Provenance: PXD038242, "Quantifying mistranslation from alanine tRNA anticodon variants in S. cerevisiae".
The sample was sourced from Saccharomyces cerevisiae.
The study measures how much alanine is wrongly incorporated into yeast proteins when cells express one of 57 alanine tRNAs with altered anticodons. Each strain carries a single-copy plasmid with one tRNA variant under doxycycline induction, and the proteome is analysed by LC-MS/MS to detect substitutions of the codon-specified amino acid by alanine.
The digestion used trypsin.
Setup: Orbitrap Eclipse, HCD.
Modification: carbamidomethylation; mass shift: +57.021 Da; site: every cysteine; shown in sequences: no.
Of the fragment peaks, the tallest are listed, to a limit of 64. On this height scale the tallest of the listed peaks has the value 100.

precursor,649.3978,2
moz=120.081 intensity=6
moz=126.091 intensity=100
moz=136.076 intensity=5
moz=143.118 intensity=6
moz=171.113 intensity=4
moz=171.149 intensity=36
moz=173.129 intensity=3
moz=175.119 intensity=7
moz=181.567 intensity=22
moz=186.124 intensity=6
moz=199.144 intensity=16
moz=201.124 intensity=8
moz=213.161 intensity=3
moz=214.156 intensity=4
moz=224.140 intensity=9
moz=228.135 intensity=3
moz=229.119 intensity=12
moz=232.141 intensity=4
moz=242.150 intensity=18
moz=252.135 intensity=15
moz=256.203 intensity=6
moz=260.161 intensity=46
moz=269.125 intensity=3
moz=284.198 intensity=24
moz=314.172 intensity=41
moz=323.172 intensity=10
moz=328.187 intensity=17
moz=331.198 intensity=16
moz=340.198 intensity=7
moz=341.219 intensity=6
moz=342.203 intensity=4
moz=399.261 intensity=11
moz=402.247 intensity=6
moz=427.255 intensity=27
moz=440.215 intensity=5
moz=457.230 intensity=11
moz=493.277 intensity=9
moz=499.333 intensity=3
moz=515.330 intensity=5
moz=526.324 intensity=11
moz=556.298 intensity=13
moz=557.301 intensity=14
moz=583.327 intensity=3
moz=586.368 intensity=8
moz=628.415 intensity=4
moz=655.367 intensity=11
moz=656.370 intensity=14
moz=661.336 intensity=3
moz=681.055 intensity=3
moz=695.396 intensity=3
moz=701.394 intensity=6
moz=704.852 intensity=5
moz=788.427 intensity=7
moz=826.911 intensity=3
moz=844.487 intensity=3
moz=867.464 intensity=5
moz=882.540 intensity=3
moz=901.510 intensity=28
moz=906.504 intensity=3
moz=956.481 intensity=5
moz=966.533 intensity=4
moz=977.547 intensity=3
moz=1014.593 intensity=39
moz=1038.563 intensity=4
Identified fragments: y1 = 175.119, y3 = 402.247, y4 = 515.330, y5 = 628.415, y7 = 844.487, y8 = 901.510, y9 = 1014.593, b2 = 284.198, a2 = 256.203, imm(K(ac)-NH3) = 126.091, imm(K(ac)) = 143.118
Call: IK(+42.01)IGTDLINIR - 98%
Elemental formula: C58H104N16O17; Monoisotopic mass: 1296.7765 Da; Error: +3.5 ppm; Matched intensity: 30%; Bonds covered: 7 of 10; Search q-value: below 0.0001; Species: Saccharomyces cerevisiae; Precursor neutral mass: 1296.781 Da; Residues whose order the peaks leave open: I1-K2, T5-D6, N9-I10